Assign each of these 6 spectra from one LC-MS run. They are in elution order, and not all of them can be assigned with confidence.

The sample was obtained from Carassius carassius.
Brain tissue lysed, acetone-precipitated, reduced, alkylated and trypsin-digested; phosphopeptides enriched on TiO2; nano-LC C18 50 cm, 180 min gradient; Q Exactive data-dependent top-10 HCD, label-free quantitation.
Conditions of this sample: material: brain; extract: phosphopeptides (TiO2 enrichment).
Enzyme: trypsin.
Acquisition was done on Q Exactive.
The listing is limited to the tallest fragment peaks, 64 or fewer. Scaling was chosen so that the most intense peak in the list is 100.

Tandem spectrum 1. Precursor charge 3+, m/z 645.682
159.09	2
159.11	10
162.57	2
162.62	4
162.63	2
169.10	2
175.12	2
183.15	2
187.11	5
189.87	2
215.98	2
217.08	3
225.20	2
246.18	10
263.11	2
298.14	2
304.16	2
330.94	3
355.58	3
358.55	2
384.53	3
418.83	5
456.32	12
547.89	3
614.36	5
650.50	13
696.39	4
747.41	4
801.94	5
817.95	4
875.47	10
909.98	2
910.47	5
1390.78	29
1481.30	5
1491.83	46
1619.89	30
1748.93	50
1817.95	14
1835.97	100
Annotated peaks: Imm-W 159.09, a2 159.11, b2-H2O 169.10, b2 187.11, internal-SE 217.08, y2 246.18, b3-H2O 298.14, y4 456.32, y10++ 614.36, y13-NH3++ 801.94, y15-NH3++ 909.98, y11 1390.78, y12 1491.83, y13 1619.89, y14 1748.93, y15-H2O 1817.95, y15 1835.97
Sequence: VSEQTYQLSRWTPLVK
Conf.: almost certain, 99%
Modified residues: none
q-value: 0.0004
Order taken from the database: Q7-T12, P13-L14, V15-K16

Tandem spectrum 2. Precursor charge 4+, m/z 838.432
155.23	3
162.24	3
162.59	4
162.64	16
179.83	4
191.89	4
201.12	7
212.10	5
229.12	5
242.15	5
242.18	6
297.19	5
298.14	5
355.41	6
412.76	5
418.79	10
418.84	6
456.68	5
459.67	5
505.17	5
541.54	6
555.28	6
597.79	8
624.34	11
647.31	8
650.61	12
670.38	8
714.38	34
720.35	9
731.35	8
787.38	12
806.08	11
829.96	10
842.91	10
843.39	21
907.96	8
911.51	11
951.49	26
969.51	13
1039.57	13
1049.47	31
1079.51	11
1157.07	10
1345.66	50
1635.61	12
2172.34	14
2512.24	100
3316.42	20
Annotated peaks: b2 242.18, internal-PAK 297.19, internal-PAE 298.14, y12-H3PO4++ 624.34, b6 670.38, y6 714.38, y14++ 787.38, y15-NH3++ 842.91, y16++ 907.96, b8 911.51, y9-H3PO4 951.49, b9 1039.57, y9 1049.47, y12 1345.66
Sequence: LKEGEIIQQPAEEAIQIDPAKPAS(+79.97)PQSNLR
Conf.: highly likely, 90%
Modified residues: phosphorylation on S24
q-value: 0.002
Order taken from the database: L1-K2, E3-I6, I7-Q8, P10-A14, I15-Q16, I17-D18, P19-K21, P22-S24, P25-R30

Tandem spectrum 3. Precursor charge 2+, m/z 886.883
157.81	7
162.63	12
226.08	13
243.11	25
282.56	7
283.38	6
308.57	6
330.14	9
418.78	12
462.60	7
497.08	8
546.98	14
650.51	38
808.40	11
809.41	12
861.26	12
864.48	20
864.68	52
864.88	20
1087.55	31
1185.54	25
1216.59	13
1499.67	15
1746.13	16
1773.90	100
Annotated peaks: b2-NH3 226.08, b2 243.11, b3 330.14, y7 808.40, y10-H3PO4 1087.55, y10 1185.54, y11-H3PO4 1216.59
Sequence: NQSEEPLS(+79.97)PQSFAMK
Conf.: highly likely, 90%
Modified residues: phosphorylation on S8
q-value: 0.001
Order taken from the database: N1-Q2, P6-S8, P9-K15

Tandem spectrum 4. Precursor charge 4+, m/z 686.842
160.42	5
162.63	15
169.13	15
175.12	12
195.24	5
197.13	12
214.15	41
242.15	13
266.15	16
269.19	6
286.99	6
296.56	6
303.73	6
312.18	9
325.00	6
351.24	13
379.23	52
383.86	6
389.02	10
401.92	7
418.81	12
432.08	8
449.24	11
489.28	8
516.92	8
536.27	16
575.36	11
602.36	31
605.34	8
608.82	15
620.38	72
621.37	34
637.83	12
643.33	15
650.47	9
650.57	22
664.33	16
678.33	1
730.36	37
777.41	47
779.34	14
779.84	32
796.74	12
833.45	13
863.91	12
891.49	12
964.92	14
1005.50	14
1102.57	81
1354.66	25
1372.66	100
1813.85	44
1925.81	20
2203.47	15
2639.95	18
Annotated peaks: internal-PV-CO 169.13, y1 175.12, internal-PV 197.13, a2 214.15, b2 242.15, internal-PPA 266.15, y2 312.18, internal-IPPA 379.23, y3 449.24, b5-H2O 489.28, y4 536.27, b6-H2O 602.36, y10++ 608.82, b6 620.38, y11-H3PO4++ 643.33, y5 664.33, y13-H3PO4++ 730.36, y6 777.41, y13++ 779.34, y17++ 964.92, y8 1005.50, y9 1102.57, y12-H3PO4 1372.66
Sequence: QIPPALPVSGNLSSS(+79.97)NPDLLQSHHR
Conf.: highly likely, 85%
Other candidates: QIPPALPVSGNLSS(+79.97)SNPDLLQSHHR - less likely, 5%; QIPPALPVSGNLS(+79.97)SSNPDLLQSHHR - less likely, 5%
The fragments leave the site open.
Modified residues: phosphorylation on S15
Order taken from the database: Q1-I2, P3-L6, P7-V8, S9-L12, S13-S15, D18-L19

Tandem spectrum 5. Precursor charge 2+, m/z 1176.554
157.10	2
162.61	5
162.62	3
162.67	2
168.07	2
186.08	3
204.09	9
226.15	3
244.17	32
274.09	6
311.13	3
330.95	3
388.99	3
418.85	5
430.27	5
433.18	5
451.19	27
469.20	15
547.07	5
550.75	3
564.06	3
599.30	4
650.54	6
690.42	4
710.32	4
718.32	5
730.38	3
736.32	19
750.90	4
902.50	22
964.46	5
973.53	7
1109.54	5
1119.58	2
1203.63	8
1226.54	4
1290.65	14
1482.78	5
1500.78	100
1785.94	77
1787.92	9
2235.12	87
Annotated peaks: y2-H2O 226.15, y2 244.17, b4-H3PO4 311.13, y4 430.27, b6-H3PO4 469.20, internal-PLSTEA 599.30, y6 690.42, y14++ 750.90, y8 902.50, b11-H3PO4 964.46, y9 973.53, y11 1203.63, y12 1290.65, y14-H2O 1482.78, y14 1500.78, y17 1785.94
Sequence: S(+79.97)GPSSAPSTPLSTEAPDFLSVPK
Conf.: about even, 50%
Other candidates: SGPS(+79.97)SAPSTPLSTEAPDFLSVPK - less likely, 20%; SGPSS(+79.97)APSTPLSTEAPDFLSVPK - less likely, 15%
The fragments leave the site open.

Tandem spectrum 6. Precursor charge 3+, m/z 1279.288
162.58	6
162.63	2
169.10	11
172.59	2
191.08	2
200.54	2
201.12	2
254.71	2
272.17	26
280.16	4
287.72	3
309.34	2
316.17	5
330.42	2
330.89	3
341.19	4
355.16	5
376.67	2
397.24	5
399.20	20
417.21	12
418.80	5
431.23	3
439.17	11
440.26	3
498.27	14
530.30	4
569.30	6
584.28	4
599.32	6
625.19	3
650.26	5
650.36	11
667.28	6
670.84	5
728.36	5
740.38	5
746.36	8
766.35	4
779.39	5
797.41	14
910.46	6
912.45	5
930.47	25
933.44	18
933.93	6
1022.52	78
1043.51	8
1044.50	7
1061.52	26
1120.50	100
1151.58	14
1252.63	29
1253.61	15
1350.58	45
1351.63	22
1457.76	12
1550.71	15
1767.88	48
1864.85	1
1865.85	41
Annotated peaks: internal-PA 169.10, internal-SL 201.12, y2 272.17, internal-PAF 316.17, y3-H3PO4 341.19, internal-PEQ 355.16, internal-PSLV 397.24, b4-H2O 399.20, b4 417.21, internal-VSML 431.23, y3 439.17, y4-H3PO4 440.26, b5 530.30, y5-H3PO4 569.30, y5-NH3 650.26, y5 667.28, y6 766.35, b10-H2O 912.45, b10 930.47, y16++ 933.44, y9-H3PO4 1022.52, b11-H2O 1043.51, b11-NH3 1044.50, b11 1061.52, y9 1120.50, y10-H3PO4 1151.58, y11-H3PO4 1252.63, y11 1350.58, b15 1457.76, y13 1550.71, y16-H3PO4 1767.88, y16 1865.85
Sequence: VVSMLQGSGAMPSLVVEDGLPAFTVTEPEQVEVS(+79.97)PR
Conf.: highly likely, 90%
Modified residues: phosphorylation on S34
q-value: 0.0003
Order taken from the database: V1-M4, Q6-A10, P12-V15, V16-L20, P21-F23, T24-V25, T26-E27, P28-Q30, E32-V33, P35-R36